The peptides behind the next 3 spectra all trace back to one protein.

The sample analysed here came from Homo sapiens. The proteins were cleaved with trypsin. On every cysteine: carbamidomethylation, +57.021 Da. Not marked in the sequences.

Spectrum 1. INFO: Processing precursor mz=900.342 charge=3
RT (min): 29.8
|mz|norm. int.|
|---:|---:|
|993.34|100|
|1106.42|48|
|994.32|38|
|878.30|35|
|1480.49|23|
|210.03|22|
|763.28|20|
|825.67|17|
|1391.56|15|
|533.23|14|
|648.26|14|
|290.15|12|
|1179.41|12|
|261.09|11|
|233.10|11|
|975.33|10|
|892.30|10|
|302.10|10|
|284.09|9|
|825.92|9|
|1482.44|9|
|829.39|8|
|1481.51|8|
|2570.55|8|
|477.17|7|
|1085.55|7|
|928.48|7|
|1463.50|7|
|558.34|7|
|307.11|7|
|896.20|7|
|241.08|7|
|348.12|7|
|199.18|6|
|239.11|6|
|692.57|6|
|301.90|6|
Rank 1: MESEGGADDSAEEGDLLDDDDNEDR
Confidence in the match: 0.99
Identified fragments: 233.10 (a2), 261.09 (b2), 290.15 (y2), 302.10 (internal-ADD), 348.12 (b3), 477.17 (b4), 533.23 (y4), 648.26 (y5), 763.28 (y6), 878.30 (y7), 892.30 (b9), 975.33 (y8-H2O), 993.34 (y8), 1106.42 (y9), 1179.41 (b12), 1391.56 (y12), 1480.49 (b15)

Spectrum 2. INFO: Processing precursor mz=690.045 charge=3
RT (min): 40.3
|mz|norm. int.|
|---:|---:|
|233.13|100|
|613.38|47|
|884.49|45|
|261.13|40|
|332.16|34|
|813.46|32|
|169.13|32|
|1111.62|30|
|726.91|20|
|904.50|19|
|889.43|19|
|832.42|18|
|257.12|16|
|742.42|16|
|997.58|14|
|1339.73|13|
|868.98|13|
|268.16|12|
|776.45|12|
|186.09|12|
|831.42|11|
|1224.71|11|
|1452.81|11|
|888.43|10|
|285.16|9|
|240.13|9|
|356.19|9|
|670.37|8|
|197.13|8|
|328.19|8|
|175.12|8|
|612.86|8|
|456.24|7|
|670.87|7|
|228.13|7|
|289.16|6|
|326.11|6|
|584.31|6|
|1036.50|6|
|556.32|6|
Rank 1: M[Oxidation]IAGQVLDINLAAEPKVNR
Confidence in the match: 0.99
Identified fragments: 175.12 (y1), 186.09 (internal-GQ), 197.13 (b2-CH4SO), 228.13 (internal-QV), 233.13 (a2), 257.12 (internal-AGQ), 261.13 (b2), 268.16 (b3-CH4SO), 285.16 (internal-GQV), 289.16 (y2), 328.19 (internal-VLD), 332.16 (b3), 356.19 (internal-AGQV), 456.24 (internal-QVLD), 556.32 (y10^2), 612.86 (y11^2), 613.38 (y5), 670.37 (y12^2), 726.91 (y13^2), 742.42 (y6), 776.45 (y14^2), 813.46 (y7), 868.98 (y16^2), 884.49 (y8), 904.50 (y17^2), 997.58 (y9), 1111.62 (y10), 1224.71 (y11), 1339.73 (y12), 1452.81 (y13)

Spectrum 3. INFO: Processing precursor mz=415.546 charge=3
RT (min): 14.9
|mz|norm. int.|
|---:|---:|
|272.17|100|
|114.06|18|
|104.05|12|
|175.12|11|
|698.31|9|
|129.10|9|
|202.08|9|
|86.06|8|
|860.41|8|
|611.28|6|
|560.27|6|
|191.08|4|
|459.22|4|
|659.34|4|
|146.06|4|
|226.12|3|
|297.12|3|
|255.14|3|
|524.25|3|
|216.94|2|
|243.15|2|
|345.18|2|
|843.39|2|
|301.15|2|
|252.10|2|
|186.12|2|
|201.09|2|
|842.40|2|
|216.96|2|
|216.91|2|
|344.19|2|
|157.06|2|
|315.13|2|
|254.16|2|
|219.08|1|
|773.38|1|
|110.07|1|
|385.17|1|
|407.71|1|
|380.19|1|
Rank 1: [Acetyl]-ASNVTNKTDPR
Confidence in the match: 0.99
Identified fragments: 86.06 (a1), 114.06 (b1), 175.12 (y1), 201.09 (b2), 202.08 (internal-SN), 243.15 (internal-NK), 254.16 (y2-H2O), 255.14 (y2-NH3), 272.17 (y2), 297.12 (b3-H2O), 301.15 (internal-SNV), 315.13 (b3), 344.19 (internal-TNK), 345.18 (internal-KTD), 407.71 (y7-NH3^2), 459.22 (internal-NKTD), 611.28 (b6-H2O)

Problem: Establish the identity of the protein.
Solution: Heterogeneous nuclear ribonucleoproteins C1/C2 (HNRNPC, P07910).

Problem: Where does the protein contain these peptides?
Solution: ASNVTNKTDPR (2-12), MIAGQVLDINLAAEPKVNR (74-92), MESEGGADDSAEEGDLLDDDDNEDR (251-275).

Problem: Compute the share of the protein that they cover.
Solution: The peptides cover 55 of the 306 residues, i.e. 18%.